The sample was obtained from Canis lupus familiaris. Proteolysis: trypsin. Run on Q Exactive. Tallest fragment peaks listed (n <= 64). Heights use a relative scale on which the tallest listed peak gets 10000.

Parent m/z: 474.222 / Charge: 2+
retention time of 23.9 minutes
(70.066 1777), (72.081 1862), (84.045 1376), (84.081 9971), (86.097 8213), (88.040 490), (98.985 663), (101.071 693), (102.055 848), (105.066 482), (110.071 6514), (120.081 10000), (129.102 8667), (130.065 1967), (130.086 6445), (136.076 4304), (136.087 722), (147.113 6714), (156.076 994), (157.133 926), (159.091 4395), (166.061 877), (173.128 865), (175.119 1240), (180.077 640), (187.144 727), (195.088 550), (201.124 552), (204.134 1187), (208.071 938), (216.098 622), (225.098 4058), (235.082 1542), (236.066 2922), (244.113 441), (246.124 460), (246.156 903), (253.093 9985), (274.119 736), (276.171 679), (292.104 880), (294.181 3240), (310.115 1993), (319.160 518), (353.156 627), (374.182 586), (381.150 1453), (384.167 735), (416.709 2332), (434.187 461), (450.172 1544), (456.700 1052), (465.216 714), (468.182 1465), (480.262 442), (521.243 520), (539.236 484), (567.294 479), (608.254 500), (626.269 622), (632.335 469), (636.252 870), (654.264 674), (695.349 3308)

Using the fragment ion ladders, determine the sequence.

The precursor at m/z 474.222 with charge 2+ has a neutral mass of 946.429 Da.

y ions: C-terminus first, starting mass water plus a proton (19.018):
y1 147.113: +128.095 = K
y2 294.181: +147.068 = F
y3 480.262: +186.081 = W
y4 567.294: +87.032 = S
y 695.349: +128.055 = a gap (could be Q, or A + G, in either order)
Last y ion to MH+: 252.09 = a gap (could be D + H, in either order)

From a start of one proton (1.007), the b ions read from the N-terminal end:
b2 253.093: +252.086 = a gap (could be D + H, in either order)
b3 310.115: +57.022 = G
b4 381.150: +71.035 = A
b5 468.182: +87.032 = S
b6 654.264: +186.082 = W
Last b -> MH+ - H2O (whole peptide): 275.16 = a gap (could be F + K, in either order)

Result: [gap 252.086]GASWFK, incomplete where a mass is shown.

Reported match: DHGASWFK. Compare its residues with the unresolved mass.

DH accounts for the 252.086 gap (calc. 252.086).
Total: 946.430 Da calculated, 946.429 Da from the precursor.

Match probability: 0.99
Interpreted peaks: K-NH3 immonium 84.081; a1 88.040; H immonium 110.071; F immonium 120.081; y1-H2O 129.102; y1-NH3 130.086; y1 147.113; W immonium 159.091; int HG 195.088; int GAS 216.098; a2 225.098; b2-H2O 235.082; int SW-CO 246.124; b2 253.093; int SW 274.119; y2-H2O 276.171; b3-H2O 292.104; y2 294.181; b3 310.115; a4 353.156; b4 381.150; y7++ 416.709; b5-H2O 450.172; precursor-H2O++ 465.216; b5 468.182; y3 480.262; y4 567.294; a6 626.269; b6-H2O 636.252; b6 654.264; y6 695.349